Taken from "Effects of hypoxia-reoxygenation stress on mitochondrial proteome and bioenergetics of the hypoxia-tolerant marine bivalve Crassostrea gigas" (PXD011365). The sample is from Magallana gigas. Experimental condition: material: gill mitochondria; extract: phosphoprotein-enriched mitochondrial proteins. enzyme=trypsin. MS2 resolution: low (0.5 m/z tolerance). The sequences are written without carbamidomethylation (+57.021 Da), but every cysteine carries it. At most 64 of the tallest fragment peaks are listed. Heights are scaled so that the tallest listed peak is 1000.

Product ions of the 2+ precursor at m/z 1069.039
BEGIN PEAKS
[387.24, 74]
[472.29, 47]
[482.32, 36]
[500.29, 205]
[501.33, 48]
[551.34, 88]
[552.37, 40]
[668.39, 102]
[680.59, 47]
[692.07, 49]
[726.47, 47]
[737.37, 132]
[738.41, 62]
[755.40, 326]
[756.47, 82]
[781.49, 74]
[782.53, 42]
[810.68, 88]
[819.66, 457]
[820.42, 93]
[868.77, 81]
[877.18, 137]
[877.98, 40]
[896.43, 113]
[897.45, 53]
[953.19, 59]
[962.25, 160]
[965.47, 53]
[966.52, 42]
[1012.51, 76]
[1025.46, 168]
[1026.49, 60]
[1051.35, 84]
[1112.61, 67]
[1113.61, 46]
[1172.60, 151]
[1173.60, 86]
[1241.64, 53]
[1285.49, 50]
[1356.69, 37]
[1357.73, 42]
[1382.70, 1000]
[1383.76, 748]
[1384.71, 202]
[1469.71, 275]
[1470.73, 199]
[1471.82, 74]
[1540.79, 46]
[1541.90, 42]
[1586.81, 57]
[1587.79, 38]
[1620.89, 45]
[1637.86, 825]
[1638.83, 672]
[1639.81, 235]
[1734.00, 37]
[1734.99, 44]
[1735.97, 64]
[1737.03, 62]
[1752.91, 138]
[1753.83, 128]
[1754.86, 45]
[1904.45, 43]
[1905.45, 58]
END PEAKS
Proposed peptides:
* ITGLDPASPLFEDTEFGISK (prob. 99%)
Calculated mass: 2136.0627 Da; Bond coverage: 13 of 19; Observed mass: 2136.063 Da
Peak assignments:
BEGIN PEAKS
[387.24, 74] "y4-NH3+"
[472.29, 47] "a5+"
[482.32, 36] "b5-H2O+"
[500.29, 205] "b5+"
[501.33, 48] "b5+ isotope"
[551.34, 88] "y5+"
[552.37, 40] "y5+ isotope"
[668.39, 102] "b7+"
[680.59, 47] "unknown"
[692.07, 49] "y12++"
[726.47, 47] "y13-H2O++"
[737.37, 132] "b8-H2O+"
[738.41, 62] "unknown"
[755.40, 326] "b8+"
[756.47, 82] "b8+ isotope"
[781.49, 74] "y7+"
[782.53, 42] "y7+ isotope"
[810.68, 88] "y15-H2O++"
[819.66, 457] "y15++"
[820.42, 93] "unknown"
[868.77, 81] "unknown"
[877.18, 137] "y16++"
[877.98, 40] "unknown"
[896.43, 113] "y8+"
[897.45, 53] "y8+ isotope"
[953.19, 59] "unknown"
[962.25, 160] "y18++"
[965.47, 53] "b10+"
[966.52, 42] "b10+ isotope"
[1012.51, 76] "y19++"
[1025.46, 168] "y9+"
[1026.49, 60] "y9+ isotope"
[1051.35, 84] "unknown"
[1112.61, 67] "b11+"
[1113.61, 46] "b11+ isotope"
[1172.60, 151] "y10+"
[1173.60, 86] "y10+ isotope"
[1241.64, 53] "b12+"
[1285.49, 50] "unknown"
[1356.69, 37] "b13+"
[1357.73, 42] "unknown"
[1382.70, 1000] "y12+"
[1383.76, 748] "y12+ isotope"
[1384.71, 202] "unknown"
[1469.71, 275] "y13+"
[1470.73, 199] "y13+ isotope"
[1471.82, 74] "unknown"
[1540.79, 46] "y14+"
[1541.90, 42] "y14+ isotope"
[1586.81, 57] "b15+"
[1587.79, 38] "b15+ isotope"
[1620.89, 45] "y15-NH3+"
[1637.86, 825] "y15+"
[1638.83, 672] "y15+ isotope"
[1639.81, 235] "unknown"
[1734.00, 37] "b16+"
[1734.99, 44] "y16-H2O+"
[1735.97, 64] "y16-NH3+"
[1737.03, 62] "y16-NH3+ isotope"
[1752.91, 138] "y16+"
[1753.83, 128] "y16+ isotope"
[1754.86, 45] "unknown"
[1904.45, 43] "unknown"
[1905.45, 58] "unknown"
END PEAKS